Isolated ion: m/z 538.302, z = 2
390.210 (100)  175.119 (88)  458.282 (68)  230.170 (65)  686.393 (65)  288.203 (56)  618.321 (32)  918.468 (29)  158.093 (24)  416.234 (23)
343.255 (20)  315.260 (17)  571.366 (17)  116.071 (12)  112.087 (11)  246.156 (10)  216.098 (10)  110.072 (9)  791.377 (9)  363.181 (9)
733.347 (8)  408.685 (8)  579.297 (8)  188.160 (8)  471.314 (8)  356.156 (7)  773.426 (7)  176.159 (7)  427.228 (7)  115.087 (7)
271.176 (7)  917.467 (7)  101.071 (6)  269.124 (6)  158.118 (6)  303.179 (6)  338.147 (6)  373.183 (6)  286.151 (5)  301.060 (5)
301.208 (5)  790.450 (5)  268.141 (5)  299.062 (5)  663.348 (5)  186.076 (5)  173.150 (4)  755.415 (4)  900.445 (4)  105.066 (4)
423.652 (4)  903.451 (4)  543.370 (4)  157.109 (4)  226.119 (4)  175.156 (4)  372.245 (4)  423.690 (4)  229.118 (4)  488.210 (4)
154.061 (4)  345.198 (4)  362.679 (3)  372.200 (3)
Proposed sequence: [TMT6plex]-LDLDSQR (0.40) / [TMT6plex]-LLDDSQR (0.30) / other (0.30)
Two adjacent residues could be the other way round.
Peaks accounted for (first sequence):
immonium Q: 101.071
immonium R-NH3: 112.087
y1-H2O+: 157.109
y1-NH3+: 158.093
y1+: 175.119
int. SQ: 216.098
int. DL: 229.118
intact tag: 230.170
y2-NH3+: 286.151
y2+: 303.179
a1+: 315.260
b1+: 343.255
y3-H2O+: 372.200
y3-NH3+: 373.183
y3+: 390.210
b2+: 458.282
y4-NH3+: 488.210
a3+: 543.370
b3+: 571.366
y5+: 618.321
b4+: 686.393
y6+: 733.347
b5-H2O+: 755.415
b5+: 773.426

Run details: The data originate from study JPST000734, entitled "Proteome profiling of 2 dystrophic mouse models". Taxon: Mus musculus. Sample details: strain: C57BL/6 background; material: tibialis anterior muscle; health: mixed: healthy and Duchenne muscular dystrophy models; multiplexed genotypes: wild type, mdx, mdx52 (3 mice each); fraction: IEF fraction 21. Cleaved with trypsin. Acquisition details: instrument Q Exactive, fragmentation HCD.